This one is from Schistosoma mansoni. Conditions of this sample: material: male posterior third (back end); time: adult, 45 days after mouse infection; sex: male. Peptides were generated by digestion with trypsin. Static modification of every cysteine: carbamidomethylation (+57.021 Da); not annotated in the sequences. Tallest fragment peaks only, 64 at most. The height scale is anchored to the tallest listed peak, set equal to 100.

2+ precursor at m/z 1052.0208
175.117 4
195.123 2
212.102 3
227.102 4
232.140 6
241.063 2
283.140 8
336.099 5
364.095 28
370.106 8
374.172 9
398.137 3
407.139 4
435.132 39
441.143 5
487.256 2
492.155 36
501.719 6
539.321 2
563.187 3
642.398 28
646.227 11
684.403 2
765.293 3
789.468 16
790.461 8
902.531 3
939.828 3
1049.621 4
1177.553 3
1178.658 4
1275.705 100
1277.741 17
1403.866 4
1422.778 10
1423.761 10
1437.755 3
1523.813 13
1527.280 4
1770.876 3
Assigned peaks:
- 175.117: y1
- 227.102: internal PE
- 232.140: y2
- 374.172: internal FPE
- 487.256: internal PEFI
- 642.398: y6
- 789.468: y7
- 902.531: y8
- 1049.621: y9
- 1178.658: y10
- 1275.705: y11
- 1422.778: y12
- 1523.813: y13
Matches:
1. CGYAGATFPEFIFPSLIGR [0.99]
Mods: only the fixed ones
Molecular formula: C99H143N23O26S
Theoretical neutral mass: 2102.0295 Da
Mass error: -1.2 ppm
Explained intensity: 48%
Observed mass: 2102.027 Da